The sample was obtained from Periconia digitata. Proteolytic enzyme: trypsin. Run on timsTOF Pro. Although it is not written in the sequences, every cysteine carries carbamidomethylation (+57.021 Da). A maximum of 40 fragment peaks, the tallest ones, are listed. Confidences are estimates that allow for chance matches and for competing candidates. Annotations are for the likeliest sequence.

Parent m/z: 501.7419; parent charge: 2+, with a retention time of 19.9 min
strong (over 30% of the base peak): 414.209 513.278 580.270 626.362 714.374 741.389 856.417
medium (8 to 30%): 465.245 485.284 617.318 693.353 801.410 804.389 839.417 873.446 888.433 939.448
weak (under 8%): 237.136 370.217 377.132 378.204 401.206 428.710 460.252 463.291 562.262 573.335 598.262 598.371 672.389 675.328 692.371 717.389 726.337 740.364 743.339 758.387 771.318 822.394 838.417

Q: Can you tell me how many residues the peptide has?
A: It contains 8 residues.

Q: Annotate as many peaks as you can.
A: y3+ = 377.132; b3+ = 414.209; b7++ = 428.710; int(HVID) = 465.245; a4+ = 485.284; b4+ = 513.278; a5+ = 598.371; b5+ = 626.362; y6+ = 726.337; b6+ = 741.389; y7-NH3+ = 822.394; y7+ = 839.417; b7+ = 856.417

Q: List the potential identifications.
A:
1) YLHVIDDQ | 0.99